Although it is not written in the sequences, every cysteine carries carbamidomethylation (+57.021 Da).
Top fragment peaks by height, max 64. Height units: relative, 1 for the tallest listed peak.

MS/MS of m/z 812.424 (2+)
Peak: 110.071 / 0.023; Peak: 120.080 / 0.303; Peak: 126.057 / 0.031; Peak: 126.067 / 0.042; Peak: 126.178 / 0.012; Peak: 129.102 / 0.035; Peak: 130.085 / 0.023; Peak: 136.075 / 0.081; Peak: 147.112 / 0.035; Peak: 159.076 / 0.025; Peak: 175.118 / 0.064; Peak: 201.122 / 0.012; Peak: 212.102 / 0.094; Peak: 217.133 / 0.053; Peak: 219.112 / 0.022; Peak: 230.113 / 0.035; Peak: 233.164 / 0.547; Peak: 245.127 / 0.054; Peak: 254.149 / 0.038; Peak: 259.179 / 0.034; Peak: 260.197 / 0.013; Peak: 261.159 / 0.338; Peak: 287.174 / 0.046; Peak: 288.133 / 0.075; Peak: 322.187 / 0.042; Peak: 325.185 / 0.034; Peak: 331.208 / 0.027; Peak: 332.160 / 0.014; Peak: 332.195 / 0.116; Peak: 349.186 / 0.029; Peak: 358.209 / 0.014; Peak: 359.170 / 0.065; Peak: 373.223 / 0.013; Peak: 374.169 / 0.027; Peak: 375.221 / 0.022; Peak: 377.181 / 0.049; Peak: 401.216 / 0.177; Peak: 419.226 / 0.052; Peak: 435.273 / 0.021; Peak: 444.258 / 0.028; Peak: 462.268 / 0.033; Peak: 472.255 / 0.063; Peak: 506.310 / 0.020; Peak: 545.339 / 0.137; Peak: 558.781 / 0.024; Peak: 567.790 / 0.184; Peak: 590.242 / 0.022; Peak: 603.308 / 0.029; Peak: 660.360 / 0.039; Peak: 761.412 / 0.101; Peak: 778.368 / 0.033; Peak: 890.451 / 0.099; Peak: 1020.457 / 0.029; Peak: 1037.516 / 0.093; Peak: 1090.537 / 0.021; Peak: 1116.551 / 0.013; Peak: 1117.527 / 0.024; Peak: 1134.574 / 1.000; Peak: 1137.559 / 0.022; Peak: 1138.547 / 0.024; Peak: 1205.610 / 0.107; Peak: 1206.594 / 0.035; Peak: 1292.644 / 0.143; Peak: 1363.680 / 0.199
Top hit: FIASAPFETDTIGVR
Match probability: 99%
Runners-up: none
PTMs: none
Formula: C74H114N18O23
Calculated mass: 1622.8304 Da
Matched intensity: 79%
Bonds covered: 11 of 14
From protein: Dynein heavy chain, cytoplasmic (dhcA, P34036)
Location: 361-375
Species: Dictyostelium discoideum
Precursor neutral mass: 1622.833 Da
Order taken from the database: F1-I2, T11-I12, G13-V14
Identified fragments: 175.118 (y1) | 331.208 (y3) | 545.339 (y5) | 660.360 (y6) | 761.412 (y7) | 890.451 (y8) | 1037.516 (y9) | 1134.574 (y10) | 567.790 (y10^2) | 1205.610 (y11) | 603.308 (y11^2) | 1292.644 (y12) | 1363.680 (y13) | 261.159 (b2) | 332.195 (b3) | 419.226 (b4) | 558.781 (y10-18^2) | 401.216 (b4-18) | 472.255 (b5-18) | 233.164 (a2) | 159.076 (internal-AS) | 212.102 (internal-ASA-18) | 217.133 (internal-PF-28) | 230.113 (internal-ASA) | 245.127 (internal-PF) | 374.169 (internal-PFE) | 590.242 (internal-PFETD) | 120.080 (imm F)
Probably co-isolated: ALHLAGPESFNYLNQSGCVDIK/3 at m/z 811.74, with 147.112 (y1) | 260.197 (y2) | 322.187 (b3) | 375.221 (y3) | 435.273 (b4) | 506.310 (b5) | 778.368 (y7) | 1137.559 (b11)

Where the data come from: Species listed for the study: Dictyostelium discoideum and Salmonella enterica subsp. enterica serovar Typhimurium str. 14028S. Proteolytic enzyme: trypsin. Fragmentation: HCD; instrument: Q Exactive.